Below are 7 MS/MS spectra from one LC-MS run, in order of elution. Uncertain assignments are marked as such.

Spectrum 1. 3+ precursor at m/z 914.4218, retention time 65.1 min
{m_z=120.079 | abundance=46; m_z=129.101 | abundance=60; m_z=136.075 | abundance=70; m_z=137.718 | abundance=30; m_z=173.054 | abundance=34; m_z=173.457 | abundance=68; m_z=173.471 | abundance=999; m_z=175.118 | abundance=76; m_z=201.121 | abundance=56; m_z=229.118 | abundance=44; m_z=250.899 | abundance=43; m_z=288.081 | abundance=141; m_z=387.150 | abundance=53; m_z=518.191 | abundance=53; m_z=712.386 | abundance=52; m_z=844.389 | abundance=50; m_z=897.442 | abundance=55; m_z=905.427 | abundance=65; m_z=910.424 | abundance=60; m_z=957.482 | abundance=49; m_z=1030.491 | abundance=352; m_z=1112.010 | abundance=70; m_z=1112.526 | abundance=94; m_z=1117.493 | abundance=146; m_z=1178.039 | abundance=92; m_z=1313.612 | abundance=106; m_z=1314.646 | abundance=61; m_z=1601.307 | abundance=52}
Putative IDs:
1. DGDVMYPVGYSDKPVPDTSVQEADR via the M+1 peak [0.90]
Bonds covered: 9 of 24 | Precursor neutral mass: 2740.244 Da (M+1 peak)
Ions assigned: 136.08 is imm Y, 173.05 is b2, 175.12 is y1, 288.08 is b3, 387.15 is b4, 518.19 is b5, 905.43 is y8, 1030.49 is y19^2, 1112.01 is y20^2, 1117.49 is y10, 1313.61 is y12

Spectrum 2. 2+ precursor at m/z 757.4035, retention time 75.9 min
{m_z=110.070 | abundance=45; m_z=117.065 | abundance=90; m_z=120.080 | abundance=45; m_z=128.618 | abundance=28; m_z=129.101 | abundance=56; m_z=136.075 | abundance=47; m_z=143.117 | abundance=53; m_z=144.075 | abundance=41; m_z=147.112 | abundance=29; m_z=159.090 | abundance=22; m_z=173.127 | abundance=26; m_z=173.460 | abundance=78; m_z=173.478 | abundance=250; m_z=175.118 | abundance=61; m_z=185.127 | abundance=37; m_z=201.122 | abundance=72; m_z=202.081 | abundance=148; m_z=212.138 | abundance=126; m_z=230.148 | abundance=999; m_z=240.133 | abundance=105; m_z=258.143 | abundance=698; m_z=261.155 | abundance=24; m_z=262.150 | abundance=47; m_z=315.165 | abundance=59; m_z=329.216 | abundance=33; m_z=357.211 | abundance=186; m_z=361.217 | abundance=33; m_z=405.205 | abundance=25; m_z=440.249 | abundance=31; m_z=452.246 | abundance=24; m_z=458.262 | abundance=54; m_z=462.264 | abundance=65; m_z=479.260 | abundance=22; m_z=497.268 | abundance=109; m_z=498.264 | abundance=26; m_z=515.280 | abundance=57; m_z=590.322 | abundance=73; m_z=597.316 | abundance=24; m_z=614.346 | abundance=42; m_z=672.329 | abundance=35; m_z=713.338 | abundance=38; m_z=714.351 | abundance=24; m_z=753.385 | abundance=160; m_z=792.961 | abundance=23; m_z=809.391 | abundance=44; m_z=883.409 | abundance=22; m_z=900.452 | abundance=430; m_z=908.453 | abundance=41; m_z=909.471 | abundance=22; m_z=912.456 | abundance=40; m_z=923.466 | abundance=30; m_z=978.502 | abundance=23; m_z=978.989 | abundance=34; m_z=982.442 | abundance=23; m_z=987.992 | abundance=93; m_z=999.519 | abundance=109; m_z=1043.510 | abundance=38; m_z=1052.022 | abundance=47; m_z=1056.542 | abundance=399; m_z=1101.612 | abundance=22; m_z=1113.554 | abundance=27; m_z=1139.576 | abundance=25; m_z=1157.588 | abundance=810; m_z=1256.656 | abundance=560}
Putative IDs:
1. (+57.02)-SLVTGVFYQTVSR [0.60]
2. something unlisted [0.40]
Precursor neutral mass: 1512.792 Da
Ions assigned: 117.07 is a1, 120.08 is imm F, 136.08 is imm Y, 173.13 is internal-VT-CO, 175.12 is y1, 201.12 is internal-VT, 230.15 is a2, 240.13 is b2-H2O, 258.14 is b2, 262.15 is y2, 329.22 is a3, 357.21 is b3, 361.22 is y3, 440.25 is b4-H2O, 458.26 is b4, 462.26 is y4, 497.27 is b5-H2O, 515.28 is b5, 590.32 is y5, 614.35 is b6, 753.39 is y6, 900.45 is y7, 999.52 is y8, 1056.54 is y9, 1139.58 is y10-H2O, 1157.59 is y10, 1256.66 is y11

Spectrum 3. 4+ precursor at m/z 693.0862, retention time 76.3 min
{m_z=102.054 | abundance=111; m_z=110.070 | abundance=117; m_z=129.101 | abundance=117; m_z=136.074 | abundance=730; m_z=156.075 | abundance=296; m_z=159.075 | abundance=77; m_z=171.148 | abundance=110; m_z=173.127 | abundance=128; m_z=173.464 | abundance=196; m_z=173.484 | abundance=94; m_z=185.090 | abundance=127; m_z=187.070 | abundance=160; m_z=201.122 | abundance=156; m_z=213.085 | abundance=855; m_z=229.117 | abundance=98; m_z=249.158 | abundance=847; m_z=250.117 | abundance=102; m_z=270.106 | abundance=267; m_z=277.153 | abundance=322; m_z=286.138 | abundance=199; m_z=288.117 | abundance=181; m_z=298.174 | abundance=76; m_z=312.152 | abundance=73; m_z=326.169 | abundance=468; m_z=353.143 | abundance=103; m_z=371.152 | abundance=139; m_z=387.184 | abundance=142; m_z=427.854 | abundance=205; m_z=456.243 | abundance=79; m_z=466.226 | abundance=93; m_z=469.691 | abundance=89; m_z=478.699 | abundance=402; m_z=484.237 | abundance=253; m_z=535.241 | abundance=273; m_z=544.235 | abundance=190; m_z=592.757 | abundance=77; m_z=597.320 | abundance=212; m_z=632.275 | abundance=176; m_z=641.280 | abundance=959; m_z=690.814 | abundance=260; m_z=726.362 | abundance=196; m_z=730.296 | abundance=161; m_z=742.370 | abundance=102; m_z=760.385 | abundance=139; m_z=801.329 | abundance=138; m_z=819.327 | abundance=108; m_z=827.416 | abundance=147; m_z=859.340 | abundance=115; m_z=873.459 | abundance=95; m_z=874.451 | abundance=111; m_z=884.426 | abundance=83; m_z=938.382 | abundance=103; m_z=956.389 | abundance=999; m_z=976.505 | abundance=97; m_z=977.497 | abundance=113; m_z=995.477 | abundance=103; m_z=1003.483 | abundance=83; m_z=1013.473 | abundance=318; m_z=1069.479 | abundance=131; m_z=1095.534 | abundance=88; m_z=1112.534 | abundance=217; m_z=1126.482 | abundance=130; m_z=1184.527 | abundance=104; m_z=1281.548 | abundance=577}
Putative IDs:
1. LYPGDTILETGEVVPDLPEADGHGHH via the M+1 peak [0.90]
Bonds covered: 12 of 25 | Precursor neutral mass: 2768.316 Da (M+1 peak)
Ions assigned: 102.05 is imm E, 110.07 is imm H, 136.07 is imm Y, 156.08 is y1, 159.08 is internal-TG, 185.09 is internal-PD-CO, 187.07 is internal-GE, 201.12 is internal-EV-CO, 213.09 is internal-PD, 229.12 is internal-EV, 249.16 is a2, 270.11 is internal-PGD, 277.15 is b2, 286.14 is internal-GEV, 288.12 is internal-ETG, 312.15 is internal-VPD, 326.17 is internal-PDL, 371.15 is internal-PGDT, 387.18 is internal-GDTI, 427.85 is y12^3, 469.69 is y9-H2O^2, 478.70 is y9^2, 484.24 is internal-PGDTI, 535.24 is y10^2, 544.24 is y5, 592.76 is y11^2, 597.32 is internal-PGDTIL, 632.28 is y12-H2O^2, 641.28 is y12^2, 690.81 is y13^2, 730.30 is y7, 742.37 is b7-H2O, 760.39 is b7, 859.34 is y8, 873.46 is b8, 938.38 is y9-H2O, 956.39 is y9, 1069.48 is y10, 1281.55 is y12

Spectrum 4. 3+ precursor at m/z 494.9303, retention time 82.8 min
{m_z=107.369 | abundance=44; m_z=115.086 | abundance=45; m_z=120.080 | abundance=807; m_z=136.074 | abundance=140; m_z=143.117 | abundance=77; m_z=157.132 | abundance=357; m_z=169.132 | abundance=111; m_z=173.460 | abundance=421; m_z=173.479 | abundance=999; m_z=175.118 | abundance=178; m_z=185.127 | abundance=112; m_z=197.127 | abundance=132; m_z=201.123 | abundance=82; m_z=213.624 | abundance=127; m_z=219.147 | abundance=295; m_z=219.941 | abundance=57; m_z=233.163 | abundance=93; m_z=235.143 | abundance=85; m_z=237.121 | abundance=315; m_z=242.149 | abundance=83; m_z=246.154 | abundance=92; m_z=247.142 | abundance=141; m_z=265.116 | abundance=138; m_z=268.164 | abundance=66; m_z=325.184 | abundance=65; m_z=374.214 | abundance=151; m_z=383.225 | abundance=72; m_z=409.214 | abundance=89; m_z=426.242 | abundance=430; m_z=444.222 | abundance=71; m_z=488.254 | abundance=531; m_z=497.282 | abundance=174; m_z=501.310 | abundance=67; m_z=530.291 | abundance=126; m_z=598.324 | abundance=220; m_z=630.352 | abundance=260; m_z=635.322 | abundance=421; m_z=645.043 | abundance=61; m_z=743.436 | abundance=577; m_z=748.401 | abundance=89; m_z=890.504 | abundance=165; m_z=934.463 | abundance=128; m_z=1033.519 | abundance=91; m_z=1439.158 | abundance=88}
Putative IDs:
1. ALTYVADLFNQAR via the M+1 peak [0.99]
Bonds covered: 8 of 12 | Precursor neutral mass: 1481.769 Da (M+1 peak)
Ions assigned: 120.08 is imm F, 136.07 is imm Y, 157.13 is a2, 175.12 is y1, 185.13 is b2, 246.15 is y2, 268.16 is b3-H2O, 374.21 is y3, 488.25 is y4, 530.29 is b5-H2O, 635.32 is y5, 748.40 is y6, 934.46 is y8

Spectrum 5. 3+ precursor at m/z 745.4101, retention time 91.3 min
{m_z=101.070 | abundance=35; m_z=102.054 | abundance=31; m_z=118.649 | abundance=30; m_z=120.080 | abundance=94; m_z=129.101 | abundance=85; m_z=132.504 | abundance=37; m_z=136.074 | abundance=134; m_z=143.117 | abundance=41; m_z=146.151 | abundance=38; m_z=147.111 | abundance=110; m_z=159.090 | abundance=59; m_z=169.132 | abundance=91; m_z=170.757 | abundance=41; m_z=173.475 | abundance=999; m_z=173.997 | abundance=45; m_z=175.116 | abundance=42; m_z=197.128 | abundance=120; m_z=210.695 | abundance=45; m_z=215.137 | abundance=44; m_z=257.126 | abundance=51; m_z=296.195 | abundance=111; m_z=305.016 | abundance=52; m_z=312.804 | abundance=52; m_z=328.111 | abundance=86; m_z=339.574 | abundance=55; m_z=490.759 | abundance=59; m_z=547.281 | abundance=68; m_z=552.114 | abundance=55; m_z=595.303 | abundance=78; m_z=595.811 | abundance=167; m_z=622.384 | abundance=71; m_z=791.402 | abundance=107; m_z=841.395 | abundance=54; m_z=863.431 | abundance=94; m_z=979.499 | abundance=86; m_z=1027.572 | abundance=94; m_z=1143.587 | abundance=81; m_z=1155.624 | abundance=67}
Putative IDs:
1. VPVVLGSPDDVQEYISIFKK via the M+1 peak [0.90]
Bonds covered: 9 of 19 | Precursor neutral mass: 2233.208 Da (M+1 peak)
Ions assigned: 101.07 is imm Q, 102.05 is imm E, 120.08 is imm F, 129.10 is y1-H2O, 136.07 is imm Y, 147.11 is y1, 169.13 is a2, 197.13 is b2, 296.20 is b3, 328.11 is internal-PDD, 622.38 is y5, 791.40 is y13^2, 863.43 is y15^2, 979.50 is b10, 1027.57 is y8, 1155.62 is y9

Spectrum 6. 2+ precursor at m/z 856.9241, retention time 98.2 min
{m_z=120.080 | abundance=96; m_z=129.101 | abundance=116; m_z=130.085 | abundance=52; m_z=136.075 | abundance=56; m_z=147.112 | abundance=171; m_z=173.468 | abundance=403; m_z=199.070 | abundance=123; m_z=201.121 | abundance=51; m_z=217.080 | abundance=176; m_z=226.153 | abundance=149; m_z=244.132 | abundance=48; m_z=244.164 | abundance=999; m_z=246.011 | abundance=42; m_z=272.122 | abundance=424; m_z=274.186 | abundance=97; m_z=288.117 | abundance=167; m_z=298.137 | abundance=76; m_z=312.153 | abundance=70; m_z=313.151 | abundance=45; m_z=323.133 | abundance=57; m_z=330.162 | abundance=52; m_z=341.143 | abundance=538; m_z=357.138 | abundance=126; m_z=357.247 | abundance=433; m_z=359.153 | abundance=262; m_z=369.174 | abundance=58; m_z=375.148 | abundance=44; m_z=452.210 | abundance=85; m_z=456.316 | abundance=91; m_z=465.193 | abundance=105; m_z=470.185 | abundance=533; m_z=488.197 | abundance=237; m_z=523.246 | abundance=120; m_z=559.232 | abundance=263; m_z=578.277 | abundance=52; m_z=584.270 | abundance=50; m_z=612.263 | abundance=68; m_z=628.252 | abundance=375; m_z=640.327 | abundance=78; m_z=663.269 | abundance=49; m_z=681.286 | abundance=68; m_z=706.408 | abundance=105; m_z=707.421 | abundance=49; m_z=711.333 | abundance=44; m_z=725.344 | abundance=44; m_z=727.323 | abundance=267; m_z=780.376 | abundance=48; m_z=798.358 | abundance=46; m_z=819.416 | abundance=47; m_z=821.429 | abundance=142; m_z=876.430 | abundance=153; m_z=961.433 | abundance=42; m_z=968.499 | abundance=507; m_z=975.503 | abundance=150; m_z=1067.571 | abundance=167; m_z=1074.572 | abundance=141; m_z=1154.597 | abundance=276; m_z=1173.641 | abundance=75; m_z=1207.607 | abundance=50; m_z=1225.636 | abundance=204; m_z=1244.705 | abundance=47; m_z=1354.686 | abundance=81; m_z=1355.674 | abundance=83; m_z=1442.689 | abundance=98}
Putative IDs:
1. (+43.01)-DISEASVFDSYVLPK [0.90]
Bonds covered: 12 of 14 | Precursor neutral mass: 1711.834 Da
Ions assigned: 120.08 is imm F, 129.10 is y1-H2O, 130.09 is y1-NH3, 136.08 is imm Y, 147.11 is y1, 199.07 is internal-SE-H2O, 201.12 is internal-IS, 217.08 is internal-SE, 226.15 is y2-H2O, 244.16 is y2, 272.12 is b2, 288.12 is internal-SEA, 312.15 is internal-ISE-H2O, 330.16 is internal-ISE, 341.14 is b3-H2O, 357.25 is y3, 359.15 is b3, 375.15 is internal-SEAS, 456.32 is y4, 465.19 is internal-DSYV, 470.19 is b4-H2O, 488.20 is b4, 559.23 is b5, 628.25 is b6-H2O, 706.41 is y6, 727.32 is b7-H2O, 821.43 is y7, 968.50 is y8, 1067.57 is y9, 1154.60 is y10, 1225.64 is y11, 1354.69 is y12

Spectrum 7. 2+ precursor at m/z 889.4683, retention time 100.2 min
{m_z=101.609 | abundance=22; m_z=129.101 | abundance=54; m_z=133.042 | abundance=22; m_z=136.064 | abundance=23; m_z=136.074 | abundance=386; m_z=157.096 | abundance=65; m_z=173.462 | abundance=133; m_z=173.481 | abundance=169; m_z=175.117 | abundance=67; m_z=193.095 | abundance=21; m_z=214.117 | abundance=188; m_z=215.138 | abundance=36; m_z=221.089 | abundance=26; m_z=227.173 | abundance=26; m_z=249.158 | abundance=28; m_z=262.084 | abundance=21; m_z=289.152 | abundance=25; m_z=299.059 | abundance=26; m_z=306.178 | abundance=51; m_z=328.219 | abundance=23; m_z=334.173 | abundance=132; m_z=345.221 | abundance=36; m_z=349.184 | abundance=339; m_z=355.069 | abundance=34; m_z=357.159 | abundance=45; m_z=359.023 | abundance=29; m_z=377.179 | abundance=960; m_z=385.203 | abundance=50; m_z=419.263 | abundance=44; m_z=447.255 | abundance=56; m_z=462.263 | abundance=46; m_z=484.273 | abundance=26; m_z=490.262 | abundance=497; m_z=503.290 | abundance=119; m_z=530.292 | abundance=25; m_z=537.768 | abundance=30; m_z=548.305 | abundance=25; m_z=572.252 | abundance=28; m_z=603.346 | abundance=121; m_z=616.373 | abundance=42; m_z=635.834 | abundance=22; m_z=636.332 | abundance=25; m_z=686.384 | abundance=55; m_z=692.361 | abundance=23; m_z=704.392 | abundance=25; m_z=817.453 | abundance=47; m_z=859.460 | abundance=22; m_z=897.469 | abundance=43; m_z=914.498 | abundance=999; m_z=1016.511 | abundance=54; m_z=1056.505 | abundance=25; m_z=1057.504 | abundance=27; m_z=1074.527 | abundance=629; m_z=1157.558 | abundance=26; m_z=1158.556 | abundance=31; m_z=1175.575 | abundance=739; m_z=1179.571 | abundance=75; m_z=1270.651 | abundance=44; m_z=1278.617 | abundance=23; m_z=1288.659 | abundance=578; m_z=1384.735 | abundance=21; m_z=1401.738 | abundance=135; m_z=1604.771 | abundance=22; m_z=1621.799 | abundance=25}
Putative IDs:
1. (+43.01)-LGYILTC(+57.02)PSNLGTGLR [0.90]
Bonds covered: 12 of 15 | Precursor neutral mass: 1776.922 Da
Ions assigned: 129.10 is a1, 133.04 is imm C(cam), 136.07 is imm Y, 157.10 is b1, 175.12 is y1, 193.10 is internal-GY-CO, 214.12 is b2, 215.14 is internal-LT, 221.09 is internal-GY, 227.17 is internal-IL, 262.08 is internal-TC(+57.02), 328.22 is internal-ILT, 334.17 is internal-GYI, 345.22 is y3, 349.18 is a3, 377.18 is b3, 447.26 is internal-GYIL, 490.26 is b4, 503.29 is y5, 537.77 is y10^2, 603.35 is b5, 616.37 is y6, 635.83 is y12-H2O^2, 636.33 is y12-H2O^2 M+1, 686.38 is b6-H2O, 704.39 is b6, 817.45 is y8, 897.47 is y9-NH3, 914.50 is y9, 1057.50 is y10-NH3, 1074.53 is y10, 1157.56 is y11-H2O, 1158.56 is y11-NH3, 1175.58 is y11, 1270.65 is y12-H2O, 1288.66 is y12, 1401.74 is y13

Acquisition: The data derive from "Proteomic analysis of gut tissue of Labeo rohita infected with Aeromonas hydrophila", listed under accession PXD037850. Organism: Labeo rohita. The sample: material: intestine tissue; treatment: vehicle (PBS injection); time: 48 hours post infection. Proteins were proteolysed with trypsin. Which instrument and fragmentation? Orbitrap Fusion and HCD.